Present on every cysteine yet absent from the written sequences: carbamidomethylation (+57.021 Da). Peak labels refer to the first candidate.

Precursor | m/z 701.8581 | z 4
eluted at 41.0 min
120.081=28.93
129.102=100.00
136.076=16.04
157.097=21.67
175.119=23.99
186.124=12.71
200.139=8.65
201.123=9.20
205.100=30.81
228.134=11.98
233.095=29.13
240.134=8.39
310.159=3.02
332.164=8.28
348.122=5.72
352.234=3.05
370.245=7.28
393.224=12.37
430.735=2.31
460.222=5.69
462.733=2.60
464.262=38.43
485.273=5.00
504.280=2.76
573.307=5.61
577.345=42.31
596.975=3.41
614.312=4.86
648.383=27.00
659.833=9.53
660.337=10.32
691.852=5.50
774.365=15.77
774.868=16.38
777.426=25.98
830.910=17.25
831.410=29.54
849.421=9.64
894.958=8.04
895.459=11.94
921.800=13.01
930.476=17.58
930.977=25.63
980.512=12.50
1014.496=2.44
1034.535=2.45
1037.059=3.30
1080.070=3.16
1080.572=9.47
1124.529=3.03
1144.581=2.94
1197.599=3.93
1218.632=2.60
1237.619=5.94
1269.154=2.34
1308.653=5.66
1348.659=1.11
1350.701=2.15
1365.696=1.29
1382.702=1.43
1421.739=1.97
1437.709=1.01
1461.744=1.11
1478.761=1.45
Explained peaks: y1 = 175.119, y3 = 393.224, y4 = 464.262, y5 = 577.345, y6 = 648.383, y7 = 777.426, y8++ = 462.733, b2 = 233.095, b3 = 332.164, b4 = 460.222, b5 = 573.307, b7 = 849.421, b9 = 1034.535, b10 = 1197.599, b12 = 1382.702, b19++ = 1014.496, y8-CH4SO++ = 430.735, y12-H2O = 1218.632, b7-H2O = 831.410, b12-NH3 = 1365.696, a2 = 205.100, int(KG) = 186.124, int(VQ-CO) = 200.139, int(VQ) = 228.134, int(AM[Oxidation]E) = 348.122, immonium F = 120.081, immonium Y = 136.076
Best match: TMVQLFEKGYGKDAAGIAM[Oxidation]EAIAFAR [0.99]
Monoisotopic mass: 2803.4037 Da
Precursor mass error: -0.1 ppm
Explained intensity: 51%
Bonds covered: 15 of 25
Source protein: Signal recognition particle receptor subunit alpha (SRPRA, P08240)
Residues the ladder does not order: T1-M2, F6-E7, K8-G9, G11-K12, D13-A18, F24-A25

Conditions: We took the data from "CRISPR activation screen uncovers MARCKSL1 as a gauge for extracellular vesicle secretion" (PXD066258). This one is from Homo sapiens. enzyme=trypsin. Peptides were fragmented with HCD.